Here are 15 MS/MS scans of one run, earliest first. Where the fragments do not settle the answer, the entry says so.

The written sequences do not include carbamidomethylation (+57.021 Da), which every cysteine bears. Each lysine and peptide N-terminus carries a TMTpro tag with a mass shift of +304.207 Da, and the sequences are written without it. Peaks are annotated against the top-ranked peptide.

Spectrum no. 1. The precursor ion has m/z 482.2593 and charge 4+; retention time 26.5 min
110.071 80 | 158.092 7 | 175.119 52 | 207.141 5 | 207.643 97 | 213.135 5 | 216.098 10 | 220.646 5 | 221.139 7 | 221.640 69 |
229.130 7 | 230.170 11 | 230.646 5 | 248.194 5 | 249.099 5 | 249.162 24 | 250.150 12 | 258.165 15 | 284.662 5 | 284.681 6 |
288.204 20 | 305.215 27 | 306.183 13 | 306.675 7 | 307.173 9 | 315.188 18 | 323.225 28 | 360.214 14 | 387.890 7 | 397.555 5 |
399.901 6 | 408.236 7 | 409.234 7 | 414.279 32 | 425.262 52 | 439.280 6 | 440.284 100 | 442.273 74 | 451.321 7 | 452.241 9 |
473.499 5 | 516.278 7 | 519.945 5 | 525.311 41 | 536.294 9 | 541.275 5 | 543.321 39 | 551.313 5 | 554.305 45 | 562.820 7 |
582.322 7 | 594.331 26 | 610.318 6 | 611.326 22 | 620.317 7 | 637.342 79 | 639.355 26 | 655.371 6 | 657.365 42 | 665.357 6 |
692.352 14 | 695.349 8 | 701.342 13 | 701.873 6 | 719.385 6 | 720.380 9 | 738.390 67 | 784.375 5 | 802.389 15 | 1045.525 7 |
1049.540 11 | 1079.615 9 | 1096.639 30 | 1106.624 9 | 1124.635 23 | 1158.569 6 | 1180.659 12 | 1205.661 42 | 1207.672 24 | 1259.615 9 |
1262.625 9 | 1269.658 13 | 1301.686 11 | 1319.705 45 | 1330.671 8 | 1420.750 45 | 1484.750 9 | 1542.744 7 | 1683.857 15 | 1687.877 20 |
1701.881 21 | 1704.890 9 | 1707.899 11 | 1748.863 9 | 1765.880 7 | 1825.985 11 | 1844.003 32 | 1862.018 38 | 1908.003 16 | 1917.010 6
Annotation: no ion series assigned
Shortlist: no reliable match

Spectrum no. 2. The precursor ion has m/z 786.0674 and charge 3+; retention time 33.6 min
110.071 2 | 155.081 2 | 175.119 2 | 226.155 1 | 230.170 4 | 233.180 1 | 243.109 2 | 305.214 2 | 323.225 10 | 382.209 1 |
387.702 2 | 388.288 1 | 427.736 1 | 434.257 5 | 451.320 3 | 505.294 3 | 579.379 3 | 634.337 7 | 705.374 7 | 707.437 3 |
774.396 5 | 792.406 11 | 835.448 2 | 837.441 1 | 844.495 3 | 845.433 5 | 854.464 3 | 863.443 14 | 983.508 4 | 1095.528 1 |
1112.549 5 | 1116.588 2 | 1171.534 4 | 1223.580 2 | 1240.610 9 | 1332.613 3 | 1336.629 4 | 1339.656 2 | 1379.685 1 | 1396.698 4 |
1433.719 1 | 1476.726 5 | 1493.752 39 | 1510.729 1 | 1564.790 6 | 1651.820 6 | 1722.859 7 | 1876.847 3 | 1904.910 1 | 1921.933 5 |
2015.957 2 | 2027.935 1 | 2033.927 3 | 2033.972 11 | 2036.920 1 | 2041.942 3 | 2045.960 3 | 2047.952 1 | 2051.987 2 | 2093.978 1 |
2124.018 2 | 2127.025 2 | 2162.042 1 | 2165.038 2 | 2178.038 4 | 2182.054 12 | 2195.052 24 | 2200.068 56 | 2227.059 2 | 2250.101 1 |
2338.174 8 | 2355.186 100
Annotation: no ion series assigned
Shortlist: unidentified

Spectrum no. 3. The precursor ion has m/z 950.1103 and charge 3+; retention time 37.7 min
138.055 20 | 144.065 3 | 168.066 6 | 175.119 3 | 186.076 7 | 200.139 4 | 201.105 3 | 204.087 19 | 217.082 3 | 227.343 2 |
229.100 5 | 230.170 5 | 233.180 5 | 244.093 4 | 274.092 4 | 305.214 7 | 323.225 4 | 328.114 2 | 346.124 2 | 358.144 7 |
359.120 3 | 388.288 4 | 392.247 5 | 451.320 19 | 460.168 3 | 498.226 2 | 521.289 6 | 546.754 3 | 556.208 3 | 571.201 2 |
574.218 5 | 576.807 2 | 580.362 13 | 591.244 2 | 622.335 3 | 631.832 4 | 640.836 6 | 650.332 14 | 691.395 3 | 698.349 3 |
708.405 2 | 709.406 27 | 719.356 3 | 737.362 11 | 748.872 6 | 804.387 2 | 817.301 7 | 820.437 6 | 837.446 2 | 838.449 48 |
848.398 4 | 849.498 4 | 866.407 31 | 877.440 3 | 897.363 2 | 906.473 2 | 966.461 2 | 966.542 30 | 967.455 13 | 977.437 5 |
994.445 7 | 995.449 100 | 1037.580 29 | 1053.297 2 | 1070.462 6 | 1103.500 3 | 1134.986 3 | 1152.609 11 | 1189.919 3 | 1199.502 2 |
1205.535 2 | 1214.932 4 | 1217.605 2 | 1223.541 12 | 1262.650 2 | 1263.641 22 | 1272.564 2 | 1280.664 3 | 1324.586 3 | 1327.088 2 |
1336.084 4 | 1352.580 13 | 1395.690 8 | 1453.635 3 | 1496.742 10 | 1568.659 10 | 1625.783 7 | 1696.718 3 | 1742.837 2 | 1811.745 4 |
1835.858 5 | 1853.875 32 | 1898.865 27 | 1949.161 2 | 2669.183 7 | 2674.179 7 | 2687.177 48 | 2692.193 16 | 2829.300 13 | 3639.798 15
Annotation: no ion series assigned
Shortlist: no reliable match

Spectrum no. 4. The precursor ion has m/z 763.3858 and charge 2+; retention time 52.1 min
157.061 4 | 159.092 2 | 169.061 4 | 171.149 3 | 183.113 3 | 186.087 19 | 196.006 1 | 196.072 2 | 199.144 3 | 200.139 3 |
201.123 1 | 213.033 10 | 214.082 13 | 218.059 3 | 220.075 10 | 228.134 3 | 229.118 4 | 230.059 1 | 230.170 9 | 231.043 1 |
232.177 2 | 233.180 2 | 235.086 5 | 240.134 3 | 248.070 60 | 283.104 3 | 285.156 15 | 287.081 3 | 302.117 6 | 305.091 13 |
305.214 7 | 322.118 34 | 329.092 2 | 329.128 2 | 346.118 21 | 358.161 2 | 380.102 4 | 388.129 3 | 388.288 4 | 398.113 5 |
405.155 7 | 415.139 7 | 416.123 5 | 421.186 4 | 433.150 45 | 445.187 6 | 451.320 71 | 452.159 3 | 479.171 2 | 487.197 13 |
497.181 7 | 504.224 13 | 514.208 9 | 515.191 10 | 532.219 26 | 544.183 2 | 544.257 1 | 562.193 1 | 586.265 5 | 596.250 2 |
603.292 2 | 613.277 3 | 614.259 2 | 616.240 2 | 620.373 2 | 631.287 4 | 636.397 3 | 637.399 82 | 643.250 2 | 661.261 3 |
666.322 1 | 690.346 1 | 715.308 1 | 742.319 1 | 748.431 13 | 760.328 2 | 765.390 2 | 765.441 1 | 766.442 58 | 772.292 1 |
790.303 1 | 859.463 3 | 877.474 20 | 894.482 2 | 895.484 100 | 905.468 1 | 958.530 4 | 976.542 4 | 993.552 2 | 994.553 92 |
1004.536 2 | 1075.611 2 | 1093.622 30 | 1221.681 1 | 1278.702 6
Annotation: no ion series assigned
Shortlist: unassigned

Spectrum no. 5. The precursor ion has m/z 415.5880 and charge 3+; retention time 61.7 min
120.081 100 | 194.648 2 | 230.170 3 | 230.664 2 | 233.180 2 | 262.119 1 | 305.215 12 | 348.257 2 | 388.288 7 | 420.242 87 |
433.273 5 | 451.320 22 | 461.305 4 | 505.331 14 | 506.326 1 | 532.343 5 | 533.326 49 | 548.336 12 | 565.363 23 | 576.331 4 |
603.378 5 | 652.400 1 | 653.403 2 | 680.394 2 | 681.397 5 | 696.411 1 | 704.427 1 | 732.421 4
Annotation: no ion series assigned
Shortlist: unidentified

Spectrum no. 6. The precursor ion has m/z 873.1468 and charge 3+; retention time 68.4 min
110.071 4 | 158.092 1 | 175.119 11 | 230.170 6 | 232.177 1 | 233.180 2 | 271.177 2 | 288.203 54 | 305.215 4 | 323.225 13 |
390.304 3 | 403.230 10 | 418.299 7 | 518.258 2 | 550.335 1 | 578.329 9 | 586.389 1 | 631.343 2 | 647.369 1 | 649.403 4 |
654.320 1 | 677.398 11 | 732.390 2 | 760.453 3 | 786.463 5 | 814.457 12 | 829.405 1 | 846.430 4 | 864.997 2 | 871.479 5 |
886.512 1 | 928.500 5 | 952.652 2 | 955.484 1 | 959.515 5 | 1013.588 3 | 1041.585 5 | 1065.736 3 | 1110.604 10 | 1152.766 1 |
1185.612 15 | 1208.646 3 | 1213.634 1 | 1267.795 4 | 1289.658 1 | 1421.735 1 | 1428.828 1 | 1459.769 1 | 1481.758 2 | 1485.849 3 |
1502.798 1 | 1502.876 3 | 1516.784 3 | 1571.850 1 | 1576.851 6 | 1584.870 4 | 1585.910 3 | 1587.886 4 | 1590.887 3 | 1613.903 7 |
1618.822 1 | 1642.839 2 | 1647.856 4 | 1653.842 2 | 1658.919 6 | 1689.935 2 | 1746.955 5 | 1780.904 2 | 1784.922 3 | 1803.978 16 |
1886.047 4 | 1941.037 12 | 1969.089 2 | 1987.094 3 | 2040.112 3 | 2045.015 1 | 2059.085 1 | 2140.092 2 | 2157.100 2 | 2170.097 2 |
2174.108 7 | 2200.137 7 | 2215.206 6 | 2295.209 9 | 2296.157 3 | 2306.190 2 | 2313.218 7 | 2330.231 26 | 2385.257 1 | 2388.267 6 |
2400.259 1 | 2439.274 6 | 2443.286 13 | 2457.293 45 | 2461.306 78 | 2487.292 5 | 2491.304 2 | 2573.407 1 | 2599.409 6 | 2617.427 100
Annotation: no ion series assigned
Shortlist: no confident match

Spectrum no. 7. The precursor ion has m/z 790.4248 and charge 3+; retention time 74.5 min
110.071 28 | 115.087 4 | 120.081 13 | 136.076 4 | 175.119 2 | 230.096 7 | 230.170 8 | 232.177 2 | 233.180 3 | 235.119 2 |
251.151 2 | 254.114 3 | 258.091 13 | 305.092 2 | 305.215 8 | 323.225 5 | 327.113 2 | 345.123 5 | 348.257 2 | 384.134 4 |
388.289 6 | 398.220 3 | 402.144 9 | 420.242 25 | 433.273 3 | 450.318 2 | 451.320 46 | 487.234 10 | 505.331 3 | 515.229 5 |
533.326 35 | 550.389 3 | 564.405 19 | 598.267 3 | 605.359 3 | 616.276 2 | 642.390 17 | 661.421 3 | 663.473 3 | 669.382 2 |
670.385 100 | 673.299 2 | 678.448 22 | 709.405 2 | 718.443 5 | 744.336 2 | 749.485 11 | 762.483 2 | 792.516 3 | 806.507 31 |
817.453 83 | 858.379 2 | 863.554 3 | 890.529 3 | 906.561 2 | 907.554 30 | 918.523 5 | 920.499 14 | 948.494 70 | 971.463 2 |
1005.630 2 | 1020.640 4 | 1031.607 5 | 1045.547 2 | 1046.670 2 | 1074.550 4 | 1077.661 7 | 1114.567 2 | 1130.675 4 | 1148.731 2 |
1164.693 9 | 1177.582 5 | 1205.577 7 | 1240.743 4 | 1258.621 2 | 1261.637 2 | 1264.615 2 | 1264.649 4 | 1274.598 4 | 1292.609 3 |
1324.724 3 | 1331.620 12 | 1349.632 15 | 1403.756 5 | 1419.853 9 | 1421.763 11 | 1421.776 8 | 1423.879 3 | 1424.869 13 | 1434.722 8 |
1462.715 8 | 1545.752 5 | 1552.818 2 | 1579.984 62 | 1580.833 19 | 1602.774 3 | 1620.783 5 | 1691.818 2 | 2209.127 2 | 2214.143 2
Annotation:
| m/z | ion |
|---|---|
| 110.07 | imm. H |
| 120.08 | imm. F |
| 230.10 | internal PC-CO |
| 251.15 | internal IH |
| 258.09 | internal PC |
| 305.09 | internal CSG |
| 305.22 | tag ion |
| 327.11 | internal PCS-H2O |
| 345.12 | internal PCS |
| 398.22 | internal IHF |
| 402.14 | internal PCSG |
| 420.24 | b1 |
| 451.32 | y1 |
| 505.33 | a2 |
| 515.23 | internal PCSGL |
| 533.33 | b2 |
| 564.41 | y2 |
| 616.28 | internal PCSGLT |
| 642.39 | a3 |
| 661.42 | y3-NH3 |
| 670.39 | b3 |
| 678.45 | y3 |
| 749.49 | y4 |
| 806.51 | y5 |
| 817.45 | b4 |
| 890.53 | y6-NH3 |
| 907.55 | y6 |
| 920.50 | a5 |
| 948.49 | b5 |
| 1020.64 | y7 |
| 1045.55 | b6 |
| 1077.66 | y8 |
| 1164.69 | y9 |
| 1177.58 | a7 |
| 1205.58 | b7 |
| 1264.62 | a8 |
| 1274.60 | b8-H2O |
| 1292.61 | b8 |
| 1324.72 | y10 |
| 1331.62 | b9-H2O |
| 1349.63 | b9 |
| 1403.76 | y11-H2O |
| 1421.78 | y11 |
| 1434.72 | a10 |
| 1462.72 | b10 |
| 1545.75 | b11-H2O |
| 1552.82 | y12 |
| 1602.77 | b12-H2O |
| 1620.78 | b12 |
| 1691.82 | b13 |
Shortlist:
1) DIHFMPCSGLTGANLK - tentative
2) DIHFMPCSGLTGANIK - tentative
Likely interfering peptide: QTALAELVK/2 at m/z 791.00, with y2 550.39, b3 605.36, y3 663.47, b4 718.44, y4 792.52, y5 863.55, b6 918.52, b7 1031.61, b8 1130.68

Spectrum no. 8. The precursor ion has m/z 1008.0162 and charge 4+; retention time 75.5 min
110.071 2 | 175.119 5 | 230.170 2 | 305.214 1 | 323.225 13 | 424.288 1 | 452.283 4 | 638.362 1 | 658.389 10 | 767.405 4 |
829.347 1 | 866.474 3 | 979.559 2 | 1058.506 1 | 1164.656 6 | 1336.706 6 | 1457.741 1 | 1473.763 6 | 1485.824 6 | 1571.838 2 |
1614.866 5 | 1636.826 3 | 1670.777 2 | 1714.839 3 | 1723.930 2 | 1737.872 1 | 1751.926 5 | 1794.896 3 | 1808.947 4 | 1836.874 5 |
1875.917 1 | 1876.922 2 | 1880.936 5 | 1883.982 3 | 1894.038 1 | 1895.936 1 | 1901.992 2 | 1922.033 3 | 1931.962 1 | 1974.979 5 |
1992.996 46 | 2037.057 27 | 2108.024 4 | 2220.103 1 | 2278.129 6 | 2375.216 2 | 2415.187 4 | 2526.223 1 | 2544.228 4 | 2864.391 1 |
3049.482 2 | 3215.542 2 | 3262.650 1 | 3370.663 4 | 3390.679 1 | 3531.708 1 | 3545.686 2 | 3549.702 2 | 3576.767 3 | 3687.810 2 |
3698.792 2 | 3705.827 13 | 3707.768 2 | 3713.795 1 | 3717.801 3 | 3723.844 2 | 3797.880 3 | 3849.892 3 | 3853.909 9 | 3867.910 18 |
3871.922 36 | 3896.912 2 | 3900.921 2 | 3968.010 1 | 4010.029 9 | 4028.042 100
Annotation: no ion series assigned
Shortlist: no confident match

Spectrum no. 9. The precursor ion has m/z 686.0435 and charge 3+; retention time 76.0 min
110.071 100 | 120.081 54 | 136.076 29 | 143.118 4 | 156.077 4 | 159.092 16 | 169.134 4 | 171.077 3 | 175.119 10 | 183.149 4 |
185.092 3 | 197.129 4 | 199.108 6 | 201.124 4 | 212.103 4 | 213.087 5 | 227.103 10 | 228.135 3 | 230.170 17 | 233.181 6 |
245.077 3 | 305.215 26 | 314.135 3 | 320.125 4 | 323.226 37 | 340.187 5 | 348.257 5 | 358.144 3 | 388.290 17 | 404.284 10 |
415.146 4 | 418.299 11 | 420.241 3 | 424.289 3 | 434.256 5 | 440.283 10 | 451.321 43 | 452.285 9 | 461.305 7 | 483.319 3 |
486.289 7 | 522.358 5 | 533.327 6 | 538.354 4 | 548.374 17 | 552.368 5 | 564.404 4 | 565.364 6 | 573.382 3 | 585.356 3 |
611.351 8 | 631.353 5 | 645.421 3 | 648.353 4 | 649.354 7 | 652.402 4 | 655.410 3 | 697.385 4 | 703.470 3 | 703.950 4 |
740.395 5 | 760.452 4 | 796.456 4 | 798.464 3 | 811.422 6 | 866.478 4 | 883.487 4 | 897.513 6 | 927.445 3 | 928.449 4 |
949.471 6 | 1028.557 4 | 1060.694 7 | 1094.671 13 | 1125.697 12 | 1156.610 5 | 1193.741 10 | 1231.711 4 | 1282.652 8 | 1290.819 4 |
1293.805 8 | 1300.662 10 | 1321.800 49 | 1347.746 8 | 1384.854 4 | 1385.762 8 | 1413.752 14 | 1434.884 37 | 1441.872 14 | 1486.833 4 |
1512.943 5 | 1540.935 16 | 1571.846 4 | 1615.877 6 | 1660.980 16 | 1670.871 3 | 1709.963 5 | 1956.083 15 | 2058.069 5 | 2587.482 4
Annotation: no ion series assigned
Shortlist: not identified

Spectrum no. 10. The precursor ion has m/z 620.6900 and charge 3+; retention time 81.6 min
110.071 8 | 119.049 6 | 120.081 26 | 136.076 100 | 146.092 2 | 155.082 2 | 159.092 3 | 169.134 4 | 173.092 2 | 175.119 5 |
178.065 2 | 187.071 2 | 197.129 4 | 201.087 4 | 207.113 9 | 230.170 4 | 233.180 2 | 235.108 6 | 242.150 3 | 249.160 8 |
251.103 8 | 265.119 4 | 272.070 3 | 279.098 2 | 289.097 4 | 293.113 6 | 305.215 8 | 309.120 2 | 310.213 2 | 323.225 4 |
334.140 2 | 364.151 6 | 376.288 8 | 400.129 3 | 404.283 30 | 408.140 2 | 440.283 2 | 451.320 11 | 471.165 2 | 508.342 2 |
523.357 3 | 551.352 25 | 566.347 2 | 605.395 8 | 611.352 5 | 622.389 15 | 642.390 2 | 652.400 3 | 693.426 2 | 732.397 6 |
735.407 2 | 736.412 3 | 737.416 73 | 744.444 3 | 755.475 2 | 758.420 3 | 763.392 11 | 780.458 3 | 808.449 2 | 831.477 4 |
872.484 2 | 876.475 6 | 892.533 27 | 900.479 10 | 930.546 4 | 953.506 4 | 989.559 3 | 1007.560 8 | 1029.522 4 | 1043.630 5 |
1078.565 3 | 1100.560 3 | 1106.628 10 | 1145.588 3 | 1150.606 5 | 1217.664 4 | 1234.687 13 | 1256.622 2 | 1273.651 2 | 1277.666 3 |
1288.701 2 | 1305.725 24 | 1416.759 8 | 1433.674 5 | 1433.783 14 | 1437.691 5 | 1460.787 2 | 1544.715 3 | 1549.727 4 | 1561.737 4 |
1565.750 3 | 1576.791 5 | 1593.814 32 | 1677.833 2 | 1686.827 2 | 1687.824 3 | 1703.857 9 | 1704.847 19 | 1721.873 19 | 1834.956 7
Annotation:
| m/z | ion |
|---|---|
| 120.08 | imm. F |
| 305.22 | tag ion |
| 451.32 | y1 |
| 611.35 | y2 |
| 758.42 | y3 |
| 763.39 | b5 |
| 876.48 | b6 |
| 989.56 | b7 |
Shortlist:
1) TQGGDILLFCK - good
Intensity explained: 9% | Bond coverage: 6 of 10 | From protein: Phospholipid-transporting ATPase (Atp11c, D3ZFC5)

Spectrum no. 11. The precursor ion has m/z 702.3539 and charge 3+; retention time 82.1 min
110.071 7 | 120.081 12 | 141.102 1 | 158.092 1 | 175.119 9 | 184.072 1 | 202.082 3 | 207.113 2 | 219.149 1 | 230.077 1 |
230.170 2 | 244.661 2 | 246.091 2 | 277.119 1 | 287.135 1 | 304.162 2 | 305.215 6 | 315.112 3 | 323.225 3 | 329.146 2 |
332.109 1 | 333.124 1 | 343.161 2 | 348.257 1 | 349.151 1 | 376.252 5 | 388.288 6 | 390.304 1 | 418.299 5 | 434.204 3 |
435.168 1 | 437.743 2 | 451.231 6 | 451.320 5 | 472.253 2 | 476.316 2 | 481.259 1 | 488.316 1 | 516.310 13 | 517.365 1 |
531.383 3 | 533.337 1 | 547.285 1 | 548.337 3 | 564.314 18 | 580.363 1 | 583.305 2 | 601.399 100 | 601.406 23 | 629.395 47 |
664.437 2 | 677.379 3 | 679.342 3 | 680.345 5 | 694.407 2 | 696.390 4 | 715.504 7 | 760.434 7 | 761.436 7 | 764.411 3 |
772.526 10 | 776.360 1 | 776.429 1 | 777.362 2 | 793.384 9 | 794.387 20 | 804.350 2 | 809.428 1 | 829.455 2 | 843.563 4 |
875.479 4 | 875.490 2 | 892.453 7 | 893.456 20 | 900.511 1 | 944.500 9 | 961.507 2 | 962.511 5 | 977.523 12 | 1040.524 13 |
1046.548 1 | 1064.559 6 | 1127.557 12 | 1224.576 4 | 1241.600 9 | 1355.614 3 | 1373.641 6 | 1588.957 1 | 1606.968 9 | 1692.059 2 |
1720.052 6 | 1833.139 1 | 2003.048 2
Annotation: no ion series assigned
Shortlist: unassigned

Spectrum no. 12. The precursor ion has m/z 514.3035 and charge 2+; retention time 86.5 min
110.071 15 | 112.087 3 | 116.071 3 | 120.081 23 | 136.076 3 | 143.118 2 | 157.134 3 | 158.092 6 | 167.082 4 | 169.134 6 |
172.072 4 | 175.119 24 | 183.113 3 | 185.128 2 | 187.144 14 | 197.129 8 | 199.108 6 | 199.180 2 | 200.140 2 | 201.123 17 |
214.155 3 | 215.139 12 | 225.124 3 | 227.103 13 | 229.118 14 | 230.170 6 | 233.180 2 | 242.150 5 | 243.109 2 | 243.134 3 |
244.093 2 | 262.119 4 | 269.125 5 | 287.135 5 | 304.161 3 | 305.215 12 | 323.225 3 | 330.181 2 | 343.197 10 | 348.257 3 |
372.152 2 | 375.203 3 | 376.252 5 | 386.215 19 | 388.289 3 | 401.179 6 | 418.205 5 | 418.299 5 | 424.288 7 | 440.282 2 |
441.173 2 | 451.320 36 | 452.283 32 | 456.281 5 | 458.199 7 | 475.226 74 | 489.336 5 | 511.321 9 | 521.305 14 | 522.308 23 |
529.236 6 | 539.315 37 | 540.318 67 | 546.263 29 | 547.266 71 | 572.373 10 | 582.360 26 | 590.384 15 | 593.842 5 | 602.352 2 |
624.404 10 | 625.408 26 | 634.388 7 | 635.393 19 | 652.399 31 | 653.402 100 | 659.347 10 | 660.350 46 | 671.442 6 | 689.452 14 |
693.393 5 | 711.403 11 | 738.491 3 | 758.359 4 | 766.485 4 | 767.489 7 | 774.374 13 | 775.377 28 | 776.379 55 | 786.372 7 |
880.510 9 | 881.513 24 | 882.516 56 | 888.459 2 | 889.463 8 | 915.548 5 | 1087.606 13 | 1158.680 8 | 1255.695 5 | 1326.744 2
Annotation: no ion series assigned
Shortlist: unassigned
Several fragments fit a peptide of similar m/z: FSLIDLAGNER/3 at m/z 513.62, with y1 175.12, y2 304.16, y3 418.21, y4 475.23, b2 539.32, y5 546.26, b3 652.40, y6 659.35, y7 774.37, b5 880.51

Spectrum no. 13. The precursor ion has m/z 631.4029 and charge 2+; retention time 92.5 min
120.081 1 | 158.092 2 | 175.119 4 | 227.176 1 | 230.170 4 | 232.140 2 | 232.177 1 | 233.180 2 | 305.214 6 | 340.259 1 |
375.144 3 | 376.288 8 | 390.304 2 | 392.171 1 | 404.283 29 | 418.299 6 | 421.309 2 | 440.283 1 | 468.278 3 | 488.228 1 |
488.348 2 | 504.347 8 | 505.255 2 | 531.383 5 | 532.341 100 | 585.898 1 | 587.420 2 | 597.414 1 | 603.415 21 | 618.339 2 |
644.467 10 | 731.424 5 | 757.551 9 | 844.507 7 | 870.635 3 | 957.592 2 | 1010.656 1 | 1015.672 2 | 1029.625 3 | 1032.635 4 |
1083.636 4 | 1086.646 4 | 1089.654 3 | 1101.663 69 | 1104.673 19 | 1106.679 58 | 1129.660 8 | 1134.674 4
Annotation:
| m/z | ion |
|---|---|
| 158.09 | y1-NH3 |
| 175.12 | y1 |
| 232.14 | y2 |
| 305.21 | tag ion |
| 375.14 | y3-NH3 |
| 390.30 | a1 |
| 392.17 | y3 |
| 418.30 | b1 |
| 488.23 | y4-NH3 |
| 505.26 | y4 |
| 531.38 | b2 |
| 618.34 | y5 |
| 644.47 | b3 |
| 731.42 | y6 |
| 757.55 | b4 |
| 844.51 | y7 |
| 870.64 | b5 |
Shortlist:
1) LILLLCGR - good
Intensity explained: 16% | Bond coverage: 7 of 7 | From protein: Serine/threonine-protein kinase MRCK beta (Cdc42bpb, Q7TT49)

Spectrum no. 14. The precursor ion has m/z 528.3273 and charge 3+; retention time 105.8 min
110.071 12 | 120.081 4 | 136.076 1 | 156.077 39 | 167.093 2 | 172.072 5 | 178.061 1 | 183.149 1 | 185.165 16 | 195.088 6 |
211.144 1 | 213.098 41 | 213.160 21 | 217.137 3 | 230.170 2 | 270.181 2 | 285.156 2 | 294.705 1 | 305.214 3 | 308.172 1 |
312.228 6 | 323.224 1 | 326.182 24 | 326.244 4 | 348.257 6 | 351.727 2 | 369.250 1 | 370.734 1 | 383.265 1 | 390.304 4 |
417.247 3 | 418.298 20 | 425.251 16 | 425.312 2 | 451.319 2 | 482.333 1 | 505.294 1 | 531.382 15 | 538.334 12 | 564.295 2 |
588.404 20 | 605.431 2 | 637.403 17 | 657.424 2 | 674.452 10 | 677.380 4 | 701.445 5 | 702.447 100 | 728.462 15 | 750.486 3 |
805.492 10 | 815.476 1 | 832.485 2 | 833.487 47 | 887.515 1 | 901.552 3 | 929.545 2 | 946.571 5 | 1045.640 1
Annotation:
| m/z | ion |
|---|---|
| 305.21 | tag ion |
| 390.30 | a1 |
| 418.30 | b1 |
| 451.32 | y1 |
| 531.38 | b2 |
| 637.40 | y2 |
| 750.49 | y3 |
| 805.49 | a5 |
| 815.48 | b5-H2O |
| 833.49 | b5 |
| 946.57 | b6 |
Shortlist:
1) LIAACIWK - tentative

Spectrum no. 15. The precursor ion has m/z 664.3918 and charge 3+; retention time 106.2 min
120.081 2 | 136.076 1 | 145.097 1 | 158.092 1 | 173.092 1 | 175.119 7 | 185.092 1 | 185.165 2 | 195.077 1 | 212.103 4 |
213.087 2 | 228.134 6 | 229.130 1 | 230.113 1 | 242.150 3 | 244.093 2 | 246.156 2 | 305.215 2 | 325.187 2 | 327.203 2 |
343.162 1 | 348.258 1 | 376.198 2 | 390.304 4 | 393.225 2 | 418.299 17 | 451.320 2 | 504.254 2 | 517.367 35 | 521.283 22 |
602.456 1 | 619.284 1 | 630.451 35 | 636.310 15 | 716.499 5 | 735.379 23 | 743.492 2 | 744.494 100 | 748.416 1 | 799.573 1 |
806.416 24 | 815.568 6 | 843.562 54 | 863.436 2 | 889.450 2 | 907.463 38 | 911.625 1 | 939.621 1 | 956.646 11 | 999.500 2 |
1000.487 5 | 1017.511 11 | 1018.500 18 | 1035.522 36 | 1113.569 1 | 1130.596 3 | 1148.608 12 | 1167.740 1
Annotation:
| m/z | ion |
|---|---|
| 120.08 | imm. F |
| 145.10 | internal TA-CO |
| 158.09 | y1-NH3 |
| 173.09 | internal TA |
| 175.12 | y1 |
| 212.10 | internal QT-H2O |
| 228.13 | internal LN |
| 229.13 | y2-NH3 |
| 230.11 | internal QT |
| 242.15 | internal IQ |
| 244.09 | internal DQ |
| 246.16 | y2 |
| 305.22 | tag ion |
| 327.20 | internal VLN |
| 343.16 | internal VDQ |
| 376.20 | y3-NH3 |
| 390.30 | a1 |
| 393.23 | y3 |
| 418.30 | b1 |
| 504.25 | y4-NH3 |
| 517.37 | b2 |
| 521.28 | y4 |
| 602.46 | a3 |
| 619.28 | y5-NH3 |
| 630.45 | b3 |
| 636.31 | y5 |
| 716.50 | a4 |
| 735.38 | y6 |
| 744.49 | b4 |
| 806.42 | y7 |
| 815.57 | a5 |
| 843.56 | b5 |
| 889.45 | y8-H2O |
| 907.46 | y8 |
| 939.62 | b6-NH3 |
| 956.65 | b6 |
| 1017.51 | y9-H2O |
| 1018.50 | y9-NH3 |
| 1035.52 | y9 |
| 1130.60 | y10-H2O |
| 1148.61 | y10 |
| 1167.74 | b8-H2O |
Shortlist:
1) IVLNVIQTAVDQFAR - firm
Intensity explained: 95% | Bond coverage: 14 of 14 | From protein: A-kinase anchor protein 12 (Akap12, Q5QD51)

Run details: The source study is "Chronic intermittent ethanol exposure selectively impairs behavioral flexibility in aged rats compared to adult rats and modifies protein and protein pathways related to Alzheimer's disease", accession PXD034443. The sample is from Rattus norvegicus. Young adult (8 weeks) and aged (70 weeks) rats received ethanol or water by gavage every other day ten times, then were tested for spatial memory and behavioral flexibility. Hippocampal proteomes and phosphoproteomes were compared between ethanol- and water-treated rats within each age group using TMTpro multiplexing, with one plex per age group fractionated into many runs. Proteolysis: trypsin. The experiment used Q Exactive HF as its mass spectrometer.